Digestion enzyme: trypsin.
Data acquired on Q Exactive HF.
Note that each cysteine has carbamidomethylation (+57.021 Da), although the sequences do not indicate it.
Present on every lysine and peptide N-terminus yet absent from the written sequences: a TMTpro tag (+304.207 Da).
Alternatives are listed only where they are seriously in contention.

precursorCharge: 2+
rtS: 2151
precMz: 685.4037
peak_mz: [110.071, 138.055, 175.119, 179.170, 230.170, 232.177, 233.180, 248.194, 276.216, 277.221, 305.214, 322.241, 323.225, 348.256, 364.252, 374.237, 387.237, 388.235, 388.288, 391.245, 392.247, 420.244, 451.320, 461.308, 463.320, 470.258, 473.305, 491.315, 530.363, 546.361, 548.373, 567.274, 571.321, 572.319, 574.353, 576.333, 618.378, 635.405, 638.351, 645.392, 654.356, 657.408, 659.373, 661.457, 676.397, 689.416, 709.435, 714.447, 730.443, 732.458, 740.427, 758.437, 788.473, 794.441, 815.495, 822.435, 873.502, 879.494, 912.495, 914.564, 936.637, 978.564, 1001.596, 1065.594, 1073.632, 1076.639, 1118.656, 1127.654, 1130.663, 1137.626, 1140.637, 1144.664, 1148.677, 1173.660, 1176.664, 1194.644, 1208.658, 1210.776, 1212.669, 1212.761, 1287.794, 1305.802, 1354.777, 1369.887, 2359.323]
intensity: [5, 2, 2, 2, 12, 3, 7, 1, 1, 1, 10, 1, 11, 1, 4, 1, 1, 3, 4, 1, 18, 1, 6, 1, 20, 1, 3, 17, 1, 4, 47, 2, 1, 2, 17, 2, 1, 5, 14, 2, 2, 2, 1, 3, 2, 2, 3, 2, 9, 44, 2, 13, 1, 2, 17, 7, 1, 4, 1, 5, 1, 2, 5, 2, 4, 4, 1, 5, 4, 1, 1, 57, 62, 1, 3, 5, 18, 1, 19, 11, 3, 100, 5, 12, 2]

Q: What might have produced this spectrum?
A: SVM[Oxidation]PSPK
Confidence: 99%
Other contenders: none

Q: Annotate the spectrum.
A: 305.21 whole tag | 364.25 a1 | 392.25 b1 | 451.32 y1 | 463.32 a2 | 473.31 b2-18 | 491.32 b2 | 530.36 y2-18 | 548.37 y2 | 574.35 b3-64 | 618.38 y3-17 | 635.41 y3 | 638.35 b3 | 676.40 precursor-18^2 | 714.45 y4-18 | 732.46 y4 | 758.44 b5-64 | 794.44 a5 | 815.50 y5-64 | 822.44 b5 | 879.49 y5 | 914.56 y6-64 | 978.56 y6

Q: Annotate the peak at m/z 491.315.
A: Peak m/z 491.315 -> b2: the first 2 residues (SV), charge 1+.

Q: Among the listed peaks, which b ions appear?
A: b1, b2, b3 and b5.

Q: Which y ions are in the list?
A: y1, y2, y3, y4, y5 and y6.

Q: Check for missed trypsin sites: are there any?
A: It has none.